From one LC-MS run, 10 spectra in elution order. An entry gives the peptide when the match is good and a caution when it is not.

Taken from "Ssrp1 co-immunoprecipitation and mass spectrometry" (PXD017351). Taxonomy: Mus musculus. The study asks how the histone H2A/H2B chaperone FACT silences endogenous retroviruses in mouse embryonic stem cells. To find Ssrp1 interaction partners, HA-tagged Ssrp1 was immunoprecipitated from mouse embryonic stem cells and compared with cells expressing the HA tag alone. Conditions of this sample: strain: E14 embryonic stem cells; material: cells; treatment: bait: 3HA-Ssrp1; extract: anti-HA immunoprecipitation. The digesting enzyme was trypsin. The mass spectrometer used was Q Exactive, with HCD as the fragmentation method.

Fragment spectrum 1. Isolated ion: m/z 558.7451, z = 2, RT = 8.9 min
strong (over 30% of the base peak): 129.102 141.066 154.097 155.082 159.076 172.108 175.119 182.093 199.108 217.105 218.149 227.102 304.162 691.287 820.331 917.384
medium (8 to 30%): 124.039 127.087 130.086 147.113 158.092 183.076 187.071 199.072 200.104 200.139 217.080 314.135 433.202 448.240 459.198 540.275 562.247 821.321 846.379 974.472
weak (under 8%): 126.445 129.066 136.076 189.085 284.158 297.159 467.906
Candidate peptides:
#1 QAPEEEEER (0.99)
Formula: C44H69N13O21
Calculated mass: 1115.4731 Da
Precursor mass error: +2.3 ppm
Intensity explained: 34%
Organism: Mus musculus
Matched peaks: 175.12 -> y1; 304.16 -> y2; 433.20 -> y3; 562.25 -> y4; 691.29 -> y5; 820.33 -> y6; 917.38 -> y7; 459.20 -> y7++; 200.10 -> b2; 297.16 -> b3; 158.09 -> y1-NH3; 182.09 -> b2-H2O; 183.08 -> b2-NH3; 172.11 -> a2

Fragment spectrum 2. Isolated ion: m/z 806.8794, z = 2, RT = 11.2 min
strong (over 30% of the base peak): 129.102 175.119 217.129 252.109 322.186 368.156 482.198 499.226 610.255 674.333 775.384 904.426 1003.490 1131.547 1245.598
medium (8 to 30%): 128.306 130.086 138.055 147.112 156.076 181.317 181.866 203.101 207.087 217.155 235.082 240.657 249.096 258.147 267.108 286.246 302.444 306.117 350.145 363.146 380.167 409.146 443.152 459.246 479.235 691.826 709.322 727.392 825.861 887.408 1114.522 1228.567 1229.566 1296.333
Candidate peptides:
#1 TEHNQVETSQHFR (0.99)
Formula: C67H101N23O24
Calculated mass: 1611.7390 Da
Precursor mass error: +3.3 ppm
Intensity explained: 69%
Organism: Mus musculus
Matched peaks: 175.12 -> y1; 322.19 -> y2; 459.25 -> y3; 674.33 -> y5; 775.38 -> y6; 904.43 -> y7; 1003.49 -> y8; 1131.55 -> y9; 1245.60 -> y10; 691.83 -> y11++; 368.16 -> b3; 482.20 -> b4; 610.26 -> b5; 709.32 -> b6; 887.41 -> y7-NH3; 1114.52 -> y9-NH3; 1228.57 -> y10-NH3; 350.15 -> b3-H2O; 203.10 -> a2; 249.10 -> int(EH-H2O); 252.11 -> int(HN); 267.11 -> int(EH); 380.17 -> int(HNQ); 479.24 -> int(HNQV)

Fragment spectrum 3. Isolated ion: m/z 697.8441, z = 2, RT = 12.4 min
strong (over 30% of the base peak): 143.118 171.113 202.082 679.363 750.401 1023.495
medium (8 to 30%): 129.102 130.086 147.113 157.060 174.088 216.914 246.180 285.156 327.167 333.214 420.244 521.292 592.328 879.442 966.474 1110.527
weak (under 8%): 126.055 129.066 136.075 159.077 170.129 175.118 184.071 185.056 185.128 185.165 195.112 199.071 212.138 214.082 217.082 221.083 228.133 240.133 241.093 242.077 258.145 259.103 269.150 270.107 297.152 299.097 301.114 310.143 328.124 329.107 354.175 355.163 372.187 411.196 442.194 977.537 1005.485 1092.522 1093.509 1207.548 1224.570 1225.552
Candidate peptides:
#1 GLNSGSEASATSSVK (0.99)
Formula: C55H95N17O25
Calculated mass: 1393.6685 Da
Precursor mass error: +3.7 ppm
Intensity explained: 79%
Organism: Mus musculus
Matched peaks: 147.11 -> y1; 246.18 -> y2; 333.21 -> y3; 420.24 -> y4; 521.29 -> y5; 592.33 -> y6; 679.36 -> y7; 750.40 -> y8; 879.44 -> y9; 966.47 -> y10; 1023.50 -> y11; 1110.53 -> y12; 1224.57 -> y13; 171.11 -> b2; 285.16 -> b3; 372.19 -> b4; 129.10 -> y1-H2O; 130.09 -> y1-NH3; 1005.49 -> y11-H2O; 1092.52 -> y12-H2O; 1093.51 -> y12-NH3; 1207.55 -> y13-NH3; 354.18 -> b4-H2O; 355.16 -> b4-NH3; 411.20 -> b5-H2O; 143.12 -> a2; 159.08 -> int(AS); 174.09 -> int(NS-CO); 184.07 -> int(NS-H2O); 199.07 -> int(SE-H2O); 202.08 -> int(NS); 217.08 -> int(SE); 228.13 -> int(LN); 241.09 -> int(NSG-H2O); 259.10 -> int(NSG)

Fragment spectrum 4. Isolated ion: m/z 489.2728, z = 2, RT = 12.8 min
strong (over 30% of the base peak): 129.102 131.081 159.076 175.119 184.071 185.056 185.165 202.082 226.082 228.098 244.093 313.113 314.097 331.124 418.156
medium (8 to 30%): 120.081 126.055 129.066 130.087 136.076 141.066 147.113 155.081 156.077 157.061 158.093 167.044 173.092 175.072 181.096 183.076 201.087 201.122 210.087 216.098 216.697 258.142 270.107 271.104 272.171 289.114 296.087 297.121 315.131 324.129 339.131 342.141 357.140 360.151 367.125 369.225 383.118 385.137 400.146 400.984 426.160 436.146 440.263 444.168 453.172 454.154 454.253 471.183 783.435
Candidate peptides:
#1 KNVDFVQK (0.45)
#2 anything else (0.55)
Matched peaks: 147.11 -> y1; 129.10 -> y1-H2O; 130.09 -> y1-NH3; 258.14 -> y2-NH3; 120.08 -> immonium F

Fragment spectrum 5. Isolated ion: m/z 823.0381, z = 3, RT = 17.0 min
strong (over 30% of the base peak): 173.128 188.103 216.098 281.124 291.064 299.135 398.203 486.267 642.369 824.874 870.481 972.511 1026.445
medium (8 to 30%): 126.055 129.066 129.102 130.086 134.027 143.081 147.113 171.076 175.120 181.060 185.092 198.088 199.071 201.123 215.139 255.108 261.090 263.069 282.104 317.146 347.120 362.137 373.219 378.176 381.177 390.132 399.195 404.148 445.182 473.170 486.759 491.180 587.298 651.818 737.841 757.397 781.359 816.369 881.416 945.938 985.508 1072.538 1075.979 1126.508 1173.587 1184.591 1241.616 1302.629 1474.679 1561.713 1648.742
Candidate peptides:
#1 NTTVC[+58.0055]EISSGDETSDIDRPGGQK (0.90)
Organism: Mus musculus
Matched peaks: 147.11 -> y1; 486.27 -> y5; 642.37 -> y6; 757.40 -> y7; 870.48 -> y8; 985.51 -> y9; 1072.54 -> y10; 1173.59 -> y11; 587.30 -> y11++; 1302.63 -> y12; 651.82 -> y12++; 1474.68 -> y14; 737.84 -> y14++; 1561.71 -> y15; 781.36 -> y15++; 1648.74 -> y16; 824.87 -> y16++; 881.42 -> y17++; 945.94 -> y18++; 1026.45 -> y19++; 1075.98 -> y20++; 1126.51 -> y21++; 216.10 -> b2; 317.15 -> b3; 129.10 -> y1-H2O; 130.09 -> y1-NH3; 816.37 -> y16-NH3++; 198.09 -> b2-H2O; 199.07 -> b2-NH3; 299.14 -> b3-H2O; 398.20 -> b4-H2O; 188.10 -> a2; 173.13 -> int(TV-CO); 201.12 -> int(TV); 261.09 -> int(VC[+58.0055]); 263.07 -> int(C[+58.0055]E-CO); 291.06 -> int(C[+58.0055]E); 347.12 -> int(SSGD); 362.14 -> int(TVC[+58.0055]); 390.13 -> int(VC[+58.0055]E); 404.15 -> int(C[+58.0055]EI); 491.18 -> int(TVC[+58.0055]E)

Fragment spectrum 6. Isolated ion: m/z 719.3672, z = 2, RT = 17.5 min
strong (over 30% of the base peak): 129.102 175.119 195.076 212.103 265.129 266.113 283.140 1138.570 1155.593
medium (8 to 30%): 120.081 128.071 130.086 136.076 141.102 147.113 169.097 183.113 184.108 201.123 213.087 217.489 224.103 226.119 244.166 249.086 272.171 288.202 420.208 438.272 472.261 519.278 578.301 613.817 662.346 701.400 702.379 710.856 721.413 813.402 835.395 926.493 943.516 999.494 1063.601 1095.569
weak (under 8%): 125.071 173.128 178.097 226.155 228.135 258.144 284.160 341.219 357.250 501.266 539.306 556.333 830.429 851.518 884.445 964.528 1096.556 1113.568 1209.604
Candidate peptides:
#1 NPAPDLC[+58.0055]IQRPR (0.90)
Organism: Mus musculus
Matched peaks: 175.12 -> y1; 272.17 -> y2; 556.33 -> y4; 830.43 -> y6; 943.52 -> y7; 472.26 -> y7++; 1155.59 -> y9; 578.30 -> y9++; 613.82 -> y10++; 662.35 -> y11++; 212.10 -> b2; 283.14 -> b3; 539.31 -> y4-NH3; 813.40 -> y6-NH3; 926.49 -> y7-NH3; 1138.57 -> y9-NH3; 1209.60 -> y10-NH3; 195.08 -> b2-NH3; 265.13 -> b3-H2O; 266.11 -> b3-NH3; 184.11 -> a2; 710.86 -> prec-NH3++; 141.10 -> int(PA-CO); 169.10 -> int(PA); 213.09 -> int(PD)

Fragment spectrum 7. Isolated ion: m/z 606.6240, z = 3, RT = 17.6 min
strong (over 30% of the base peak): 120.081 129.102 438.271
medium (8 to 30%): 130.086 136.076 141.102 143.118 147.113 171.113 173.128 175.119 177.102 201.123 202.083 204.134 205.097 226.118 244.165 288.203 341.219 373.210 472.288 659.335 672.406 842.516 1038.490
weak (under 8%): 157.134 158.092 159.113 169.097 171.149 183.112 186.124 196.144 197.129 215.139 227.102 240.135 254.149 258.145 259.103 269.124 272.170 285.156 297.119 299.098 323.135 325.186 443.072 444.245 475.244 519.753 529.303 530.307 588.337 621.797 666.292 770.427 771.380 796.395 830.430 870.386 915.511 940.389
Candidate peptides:
#1 FGNSGLGFGGGAHSQAPEK (0.90)
Formula: C79H116N24O26
Calculated mass: 1816.8493 Da
Precursor mass error: +0.5 ppm
Intensity explained: 40%
Organism: Mus musculus
Matched peaks: 147.11 -> y1; 373.21 -> y3; 444.25 -> y4; 659.34 -> y6; 796.40 -> y7; 1038.49 -> y11; 519.75 -> y11++; 621.80 -> y13++; 205.10 -> b2; 129.10 -> y1-H2O; 130.09 -> y1-NH3; 258.15 -> y2-H2O; 177.10 -> a2; 259.10 -> int(GNS); 120.08 -> immonium F

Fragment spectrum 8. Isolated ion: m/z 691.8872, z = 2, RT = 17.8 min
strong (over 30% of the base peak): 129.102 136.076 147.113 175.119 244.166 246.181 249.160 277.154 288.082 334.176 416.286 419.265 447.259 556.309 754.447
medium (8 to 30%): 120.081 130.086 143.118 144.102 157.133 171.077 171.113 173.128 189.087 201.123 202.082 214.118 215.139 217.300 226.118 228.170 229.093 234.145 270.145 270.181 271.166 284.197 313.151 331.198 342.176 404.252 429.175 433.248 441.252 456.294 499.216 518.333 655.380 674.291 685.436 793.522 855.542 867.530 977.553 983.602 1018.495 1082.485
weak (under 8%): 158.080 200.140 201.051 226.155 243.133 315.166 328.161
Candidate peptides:
#1 STVNNIVVPQSPK (0.99)
Formula: C60H103N17O20
Calculated mass: 1381.7565 Da
Precursor mass error: +2.4 ppm
Intensity explained: 35%
Organism: Mus musculus
Matched peaks: 147.11 -> y1; 244.17 -> y2; 331.20 -> y3; 556.31 -> y5; 655.38 -> y6; 754.45 -> y7; 867.53 -> y8; 189.09 -> b2; 129.10 -> y1-H2O; 130.09 -> y1-NH3; 226.16 -> y2-H2O; 171.08 -> b2-H2O; 270.15 -> b3-H2O; 499.22 -> b5-NH3; 313.15 -> int(PQS); 315.17 -> int(TVN); 328.16 -> int(VNN); 342.18 -> int(NNI)

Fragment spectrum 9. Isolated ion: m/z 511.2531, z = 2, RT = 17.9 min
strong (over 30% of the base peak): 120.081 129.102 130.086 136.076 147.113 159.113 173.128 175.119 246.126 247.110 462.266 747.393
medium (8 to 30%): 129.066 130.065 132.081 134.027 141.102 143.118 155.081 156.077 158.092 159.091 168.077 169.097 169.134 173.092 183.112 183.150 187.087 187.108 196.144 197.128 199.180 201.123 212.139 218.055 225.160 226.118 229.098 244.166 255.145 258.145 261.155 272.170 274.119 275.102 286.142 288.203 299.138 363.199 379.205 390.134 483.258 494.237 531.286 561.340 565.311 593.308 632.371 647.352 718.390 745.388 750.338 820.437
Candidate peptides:
#1 C[+58.0055]LDAVVSTR (0.90)
Organism: Mus musculus
Matched peaks: 175.12 -> y1; 363.20 -> y3; 462.27 -> y4; 561.34 -> y5; 632.37 -> y6; 747.39 -> y7; 275.10 -> b2; 390.13 -> b3; 158.09 -> y1-NH3; 272.17 -> y5-H2O++; 134.03 -> a1; 247.11 -> a2; 286.14 -> int(DAV)

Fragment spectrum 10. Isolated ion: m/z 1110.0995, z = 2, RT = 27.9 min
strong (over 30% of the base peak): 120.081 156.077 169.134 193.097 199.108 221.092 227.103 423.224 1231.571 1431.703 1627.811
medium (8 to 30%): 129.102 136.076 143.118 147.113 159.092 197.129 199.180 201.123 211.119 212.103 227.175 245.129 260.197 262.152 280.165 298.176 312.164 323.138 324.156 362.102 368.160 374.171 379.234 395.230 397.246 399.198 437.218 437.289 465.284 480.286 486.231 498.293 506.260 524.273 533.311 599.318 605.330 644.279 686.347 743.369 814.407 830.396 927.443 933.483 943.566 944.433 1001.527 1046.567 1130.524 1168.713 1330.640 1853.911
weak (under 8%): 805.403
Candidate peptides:
#1 LIC[+58.0055]EATNFTPKPITVSWLK (0.90)
Organism: Mus musculus
Matched peaks: 147.11 -> y1; 260.20 -> y2; 533.31 -> y4; 943.57 -> y8; 1168.71 -> y10; 227.18 -> b2; 129.10 -> y1-H2O; 1130.52 -> b10-H2O; 199.18 -> a2; 120.08 -> immonium F; 159.09 -> immonium W